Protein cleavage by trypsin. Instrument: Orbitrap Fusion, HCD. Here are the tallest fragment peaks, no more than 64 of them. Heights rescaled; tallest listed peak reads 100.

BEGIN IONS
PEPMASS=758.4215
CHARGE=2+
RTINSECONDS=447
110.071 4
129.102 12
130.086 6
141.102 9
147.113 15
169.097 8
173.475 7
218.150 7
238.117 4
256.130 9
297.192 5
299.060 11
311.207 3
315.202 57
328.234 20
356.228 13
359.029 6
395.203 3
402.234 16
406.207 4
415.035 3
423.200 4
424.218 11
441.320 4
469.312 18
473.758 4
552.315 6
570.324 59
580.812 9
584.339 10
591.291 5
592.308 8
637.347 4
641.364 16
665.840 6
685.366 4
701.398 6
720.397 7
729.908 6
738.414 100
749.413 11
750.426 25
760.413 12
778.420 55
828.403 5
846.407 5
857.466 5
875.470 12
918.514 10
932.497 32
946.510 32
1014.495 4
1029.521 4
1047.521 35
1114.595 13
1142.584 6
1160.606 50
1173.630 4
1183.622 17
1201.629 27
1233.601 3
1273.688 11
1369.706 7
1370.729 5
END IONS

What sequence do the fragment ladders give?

The precursor ion (m/z 758.4215, charge 2+) has a neutral mass of 1514.828 Da.

Starting from water plus a proton (19.018), the y series reads from the C-terminus:
y1 147.113: +128.095 = K
y2 218.150: +71.037 = A
y3 315.202: +97.052 = P
y4 402.234: +87.032 = S
y6 570.324: +168.090 = a gap, perhaps A + P
y8 738.414: +168.090 = a gap, perhaps A + P
y10 932.497: +194.083 = a gap, perhaps G + H
y11 1047.521: +115.024 = D
y12 1160.606: +113.085 = L/I
y13 1273.688: +113.082 = L/I
Subtract the last y ion from the whole peptide (MH+): 242.15 = a gap, perhaps K + N

The b-ion series, read from the N-terminus, with a start of 1.007 (one proton):
b? 356.228: +355.221 = a gap that this step does not resolve
b? 469.312: +113.084 = L/I
b? 584.339: +115.027 = D
b? 641.364: +57.025 = G
b? 778.420: +137.056 = H
b? 875.470: +97.050 = P
b? 946.510: +71.040 = A
b? 1114.595: +168.085 = a gap, perhaps A + P
b? 1201.629: +87.034 = S
Gap from the last b ion to MH+ - H2O: 296.20 = a gap that this step does not resolve

From these steps alone: [242.15]LLDGHPA[168.085]SPAK. Mass does not tell L from I, so L stands for either.

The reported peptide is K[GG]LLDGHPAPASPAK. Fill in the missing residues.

- K[GG]: calculated 242.138, observed 242.15
- PA: calculated 168.090, observed 168.085
Calculated mass 1514.821 Da; observed 1514.828 Da.

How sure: fairly confident
Peak assignments: y8 738.41, y6 570.32, y3 315.20, b6 778.42, y12 1160.61, y11 1047.52, b8 946.51, y10 932.50, b11 1201.63, a6 750.43, a2 328.23, b3 469.31, b11-H2O 1183.62, y4 402.23, b5 641.36, y1 147.11, b10 1114.60, b2 356.23, b7 875.47, y1-H2O 129.10, b6-H2O 760.41, internal-PAPAS 424.22, precursor-H2O 2+ 749.41, y13 1273.69, a8 918.51, b4 584.34, internal-PA-CO 141.10, internal-PAS 256.13, b11-H2O 2+ 592.31, internal-PA 169.10, y8-H2O 720.40, y2 218.15, y1-NH3 130.09, y12-H2O 1142.58, y6-H2O 552.32, b7-H2O 857.47, y3-H2O 297.19, b8 2+ 473.76, y13 2+ 637.35, internal-PAS-H2O 238.12, internal-LDGH 423.20, a3 441.32, H immonium 110.07, a11 1173.63, b13 2+ 685.37